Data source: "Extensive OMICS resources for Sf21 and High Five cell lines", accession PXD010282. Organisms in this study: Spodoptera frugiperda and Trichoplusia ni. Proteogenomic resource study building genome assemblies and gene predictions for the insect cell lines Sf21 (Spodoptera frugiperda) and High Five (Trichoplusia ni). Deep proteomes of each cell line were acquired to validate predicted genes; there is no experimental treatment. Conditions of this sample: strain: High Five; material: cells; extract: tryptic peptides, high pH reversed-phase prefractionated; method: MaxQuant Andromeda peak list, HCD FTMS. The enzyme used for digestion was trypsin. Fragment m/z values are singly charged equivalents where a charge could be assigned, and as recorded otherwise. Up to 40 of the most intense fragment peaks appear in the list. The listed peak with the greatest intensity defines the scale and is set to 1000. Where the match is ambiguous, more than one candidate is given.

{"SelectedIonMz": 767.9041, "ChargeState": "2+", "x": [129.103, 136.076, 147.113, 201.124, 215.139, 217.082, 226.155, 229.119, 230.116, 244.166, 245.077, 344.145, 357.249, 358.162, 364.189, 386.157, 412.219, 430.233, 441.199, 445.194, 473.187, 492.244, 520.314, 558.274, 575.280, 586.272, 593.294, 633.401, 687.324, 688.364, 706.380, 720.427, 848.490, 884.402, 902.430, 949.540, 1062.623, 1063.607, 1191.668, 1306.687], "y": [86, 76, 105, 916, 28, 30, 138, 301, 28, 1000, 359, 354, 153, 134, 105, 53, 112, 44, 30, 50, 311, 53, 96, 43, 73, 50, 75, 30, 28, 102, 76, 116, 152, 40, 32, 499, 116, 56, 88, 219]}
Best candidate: DIN[Deamidated]ELTQSIYIPK
Match probability: 99%
Close rivals: nothing close
PTMs: deamidation on N3
Molecular formula: C69H111N15O24
Monoisotopic mass: 1533.7926 Da
Precursor error: +0.7 ppm
Peak identities:
y1-H2O: 129.10
Imm-Y: 136.08
y1: 147.11
a2: 201.12
int. LT: 215.14
int. N[Deamidated]E-CO: 217.08
y2-H2O: 226.16
b2: 229.12
int. TQ: 230.12
y2: 244.17
int. N[Deamidated]E: 245.08
b3: 344.15
y3: 357.25
int. IN[Deamidated]E: 358.16
int. SIY: 364.19
int. LTQS: 430.23
a4: 445.19
b4: 473.19
int. QSIY: 492.24
y4: 520.31
a5: 558.27
b5: 586.27
y5: 633.40
b6: 687.32
y6: 720.43
y7: 848.49
b8-H2O: 884.40
y8: 949.54
y9: 1062.62
y10: 1191.67
y11: 1306.69